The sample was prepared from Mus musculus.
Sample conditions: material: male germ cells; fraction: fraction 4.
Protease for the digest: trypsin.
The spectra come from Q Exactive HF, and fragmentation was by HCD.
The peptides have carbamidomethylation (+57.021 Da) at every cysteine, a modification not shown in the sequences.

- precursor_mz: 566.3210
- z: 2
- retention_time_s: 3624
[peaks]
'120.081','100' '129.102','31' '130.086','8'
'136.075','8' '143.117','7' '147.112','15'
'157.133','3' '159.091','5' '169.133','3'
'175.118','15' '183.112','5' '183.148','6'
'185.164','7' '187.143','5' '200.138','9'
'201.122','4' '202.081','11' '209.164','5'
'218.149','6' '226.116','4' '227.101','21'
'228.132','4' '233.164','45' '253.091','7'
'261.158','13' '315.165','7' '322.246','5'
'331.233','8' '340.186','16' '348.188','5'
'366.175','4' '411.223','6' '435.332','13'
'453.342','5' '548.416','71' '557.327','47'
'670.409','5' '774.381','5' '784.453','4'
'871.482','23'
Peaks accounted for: 147.11 -> y1 +K, 218.15 -> y2 +A, 331.23 -> y3 +I, 557.33 -> y5 +PE, 670.41 -> y6 +I, 784.45 -> y7 +N, 871.48 -> y8 +S, 261.16 -> b2 +LF, 348.19 -> b3 +S, 129.10 -> y1-H2O, 130.09 -> y1-NH3, 200.14 -> y2-H2O, 201.12 -> y2-NH3, 233.16 -> a2, 202.08 -> internal SN, 227.10 -> internal PE, 228.13 -> internal NI, 315.17 -> internal SNI, 340.19 -> internal IPE, 411.22 -> internal PEIA, 120.08 -> imm. F
Sequence: LFSNIPEIAK (very high)
Formula: C53H86N12O15
Theoretical neutral mass: 1130.6336 Da
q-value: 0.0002
Protein match: Pleckstrin homology domain-containing family G member 5 (Plekhg5, Q66T02)
Residues: 453-462
Precursor neutral mass: 1130.627 Da